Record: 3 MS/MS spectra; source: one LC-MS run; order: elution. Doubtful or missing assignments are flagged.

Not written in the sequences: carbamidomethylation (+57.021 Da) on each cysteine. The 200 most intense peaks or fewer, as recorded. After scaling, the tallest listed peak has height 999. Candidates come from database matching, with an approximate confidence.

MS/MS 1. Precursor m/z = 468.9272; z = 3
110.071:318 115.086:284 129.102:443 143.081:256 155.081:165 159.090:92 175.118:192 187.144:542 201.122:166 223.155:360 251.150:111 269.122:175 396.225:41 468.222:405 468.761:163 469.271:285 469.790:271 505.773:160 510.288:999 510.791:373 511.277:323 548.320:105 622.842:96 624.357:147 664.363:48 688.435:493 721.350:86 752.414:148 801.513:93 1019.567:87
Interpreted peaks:
110.07	imm(H)
115.09	a(2)
143.08	b(2)
155.08	internal PG
175.12	y(1)
269.12	b(4)-H2O
396.23	internal PGIQ
510.29	y(10)^2+
510.79	y(10)^2+ iso1
511.28	y(5)
622.84	y(13)-H2O^2+
624.36	y(6)
752.41	y(7)
1019.57	y(10)
Assignment: AAGSVPGIQIAHAGR (80%) / AAGSVPGLQIAHAGR (10%)
The sequence fits with Ile and with Leu.

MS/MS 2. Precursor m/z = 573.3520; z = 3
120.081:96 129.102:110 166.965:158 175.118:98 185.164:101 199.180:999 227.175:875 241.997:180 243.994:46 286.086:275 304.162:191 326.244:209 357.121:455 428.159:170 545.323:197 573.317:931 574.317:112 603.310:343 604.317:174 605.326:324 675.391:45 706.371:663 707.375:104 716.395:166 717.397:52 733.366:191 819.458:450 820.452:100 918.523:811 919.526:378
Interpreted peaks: none made
Assignment: unassigned

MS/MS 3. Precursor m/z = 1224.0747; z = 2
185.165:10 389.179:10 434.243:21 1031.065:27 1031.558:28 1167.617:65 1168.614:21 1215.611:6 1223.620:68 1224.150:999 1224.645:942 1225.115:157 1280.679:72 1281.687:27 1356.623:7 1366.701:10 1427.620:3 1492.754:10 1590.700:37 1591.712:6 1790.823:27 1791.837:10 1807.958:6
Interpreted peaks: none made
Assignment: not identified

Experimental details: Material from Pseudomonas putida KT2440 was analysed. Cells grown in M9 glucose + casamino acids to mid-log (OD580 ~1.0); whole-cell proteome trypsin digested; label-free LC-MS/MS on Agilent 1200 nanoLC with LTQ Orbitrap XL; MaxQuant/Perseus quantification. Recorded for this sample: strain: PaW85 (KT2440 isogenic); material: whole cells; genotype: truA deletion; medium: M9 glucose + casamino acids; time: mid-log phase. Enzyme used for proteolysis: trypsin. Acquired on LTQ Orbitrap XL.